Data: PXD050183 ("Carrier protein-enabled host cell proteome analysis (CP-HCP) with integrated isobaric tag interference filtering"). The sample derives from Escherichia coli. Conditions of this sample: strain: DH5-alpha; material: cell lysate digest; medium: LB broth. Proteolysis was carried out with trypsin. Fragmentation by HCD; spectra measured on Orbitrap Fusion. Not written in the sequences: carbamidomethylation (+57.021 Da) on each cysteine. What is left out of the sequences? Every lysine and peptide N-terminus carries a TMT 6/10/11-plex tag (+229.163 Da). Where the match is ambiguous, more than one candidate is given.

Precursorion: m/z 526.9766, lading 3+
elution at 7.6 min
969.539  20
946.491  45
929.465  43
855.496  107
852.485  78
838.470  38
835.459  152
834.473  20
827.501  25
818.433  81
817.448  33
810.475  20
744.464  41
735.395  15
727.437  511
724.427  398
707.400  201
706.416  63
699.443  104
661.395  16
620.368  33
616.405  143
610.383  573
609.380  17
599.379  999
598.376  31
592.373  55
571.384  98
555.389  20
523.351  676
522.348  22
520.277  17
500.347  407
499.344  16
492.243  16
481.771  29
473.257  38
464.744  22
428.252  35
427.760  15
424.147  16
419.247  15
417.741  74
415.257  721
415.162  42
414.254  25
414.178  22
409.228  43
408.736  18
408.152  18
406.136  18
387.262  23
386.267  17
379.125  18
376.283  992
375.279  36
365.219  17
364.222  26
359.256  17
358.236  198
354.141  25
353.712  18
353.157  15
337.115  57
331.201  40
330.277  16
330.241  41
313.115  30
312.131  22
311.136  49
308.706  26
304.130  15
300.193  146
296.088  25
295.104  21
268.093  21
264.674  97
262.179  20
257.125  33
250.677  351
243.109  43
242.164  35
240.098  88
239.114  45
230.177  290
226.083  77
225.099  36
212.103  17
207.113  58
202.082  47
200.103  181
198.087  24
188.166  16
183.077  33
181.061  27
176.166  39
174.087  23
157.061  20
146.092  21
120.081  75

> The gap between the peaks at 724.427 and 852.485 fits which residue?
A residue mass of 128.059, that of glutamine (Q), matches the observed gap of 128.058.

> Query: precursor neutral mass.
1577.908 Da, where the mass equals 3 times (m/z − 1.00728).

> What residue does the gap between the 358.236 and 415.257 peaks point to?
A gap of 57.021 fits glycine (G), residue mass 57.021.

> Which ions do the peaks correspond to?
376.283: y1 +K; 523.351: y2 +F; 262.179: y2^2+; 610.383: y3 +S; 724.427: y4 +N; 852.485: y5 +Q; 358.236: b1 +Q; 415.257: b2 +G; 599.379: b4 +IA; 727.437: b5 +Q; 855.496: b6 +Q; 969.539: b7 +N; 359.256: y1-17; 592.373: y3-18; 706.416: y4-18; 707.400: y4-17; 353.712: y4-18^2+; 834.473: y5-18; 835.459: y5-17; 417.741: y5-18^2+; 481.771: y6-18^2+; 838.470: b6-17; 330.241: a1; 387.262: a2; 500.347: a3; 571.384: a4; 699.443: a5; 827.501: a6; 120.081: imm. F

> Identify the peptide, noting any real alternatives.
QGIAQQNSFK
Estimated probability: 0.99
Alternatives: none

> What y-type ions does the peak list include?
y1, y2, y3, y4 and y5.